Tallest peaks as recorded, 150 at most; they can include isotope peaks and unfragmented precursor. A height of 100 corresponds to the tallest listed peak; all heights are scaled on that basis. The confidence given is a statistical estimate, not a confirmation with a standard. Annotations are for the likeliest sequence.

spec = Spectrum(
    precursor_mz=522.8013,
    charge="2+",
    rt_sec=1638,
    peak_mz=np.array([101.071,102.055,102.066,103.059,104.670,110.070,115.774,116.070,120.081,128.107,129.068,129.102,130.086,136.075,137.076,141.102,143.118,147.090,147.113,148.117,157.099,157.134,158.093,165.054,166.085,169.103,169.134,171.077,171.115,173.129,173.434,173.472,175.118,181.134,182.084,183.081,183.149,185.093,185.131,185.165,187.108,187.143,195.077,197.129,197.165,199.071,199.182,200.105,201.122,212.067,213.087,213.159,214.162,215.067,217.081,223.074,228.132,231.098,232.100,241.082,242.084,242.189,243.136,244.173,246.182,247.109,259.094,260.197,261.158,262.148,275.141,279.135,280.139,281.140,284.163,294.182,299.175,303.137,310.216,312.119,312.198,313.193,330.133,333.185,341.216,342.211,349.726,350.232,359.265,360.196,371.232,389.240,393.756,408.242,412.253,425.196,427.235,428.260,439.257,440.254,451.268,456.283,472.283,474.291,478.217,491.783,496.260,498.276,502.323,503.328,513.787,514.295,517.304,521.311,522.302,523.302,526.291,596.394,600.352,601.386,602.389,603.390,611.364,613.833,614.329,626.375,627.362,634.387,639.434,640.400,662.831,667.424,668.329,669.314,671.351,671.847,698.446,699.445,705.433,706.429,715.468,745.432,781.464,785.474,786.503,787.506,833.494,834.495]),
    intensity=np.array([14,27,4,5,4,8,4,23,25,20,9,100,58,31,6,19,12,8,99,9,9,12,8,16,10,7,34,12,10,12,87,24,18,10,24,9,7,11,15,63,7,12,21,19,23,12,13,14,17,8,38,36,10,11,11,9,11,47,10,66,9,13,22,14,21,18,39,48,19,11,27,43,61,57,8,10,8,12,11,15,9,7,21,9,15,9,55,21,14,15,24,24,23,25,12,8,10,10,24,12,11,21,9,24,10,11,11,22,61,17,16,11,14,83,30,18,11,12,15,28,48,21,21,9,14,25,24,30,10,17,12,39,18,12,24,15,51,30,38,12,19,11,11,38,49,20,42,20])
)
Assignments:
y1 +K	147.113
y2 +V	246.182
y3 +L	359.265
y4 +D	474.291
y5 +K	602.389
y6 +I	715.468
y7 +A	786.503
y7++	393.756
y8++ +D	451.268
b2 +[Acetyl]-TD	259.094
b3 +A	330.133
y1-H2O	129.102
y1-NH3	130.086
y4-H2O	456.283
y6-NH3	698.446
y6-NH3++	349.726
b2-H2O	241.082
b3-H2O	312.119
b4-H2O	425.196
b6-H2O	668.329
b6-NH3	669.314
a1	116.070
a2	231.098
parent-H2O++	513.787
parent-NH3++	514.295
y1 isotope	148.117
a2 isotope	232.100
b2-H2O isotope	242.084
y6-NH3++ isotope	350.232
y5 isotope	603.390
y6-NH3 isotope	699.445
y7 isotope	787.506
Proposed sequence: [Acetyl]-TDAIKDLVK
Reliability: very high, 99%
Explained intensity: 31%
Bond coverage: 8 of 8
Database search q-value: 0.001
Protein match: Cell division protein FtsZ (ftsZ, D5RBA6)
Residues: 2-10
Taxon: Fusobacterium nucleatum
Measured neutral mass: 1043.588 Da
Stretches of unproven order: none

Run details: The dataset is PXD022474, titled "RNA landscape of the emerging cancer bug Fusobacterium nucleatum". Taxon: Fusobacterium nucleatum subsp. nucleatum ATCC 23726. Experimental condition: strain: ATCC 23726. Enzymatic digestion was performed using trypsin. Mass spectrometer Orbitrap Fusion, fragmentation HCD.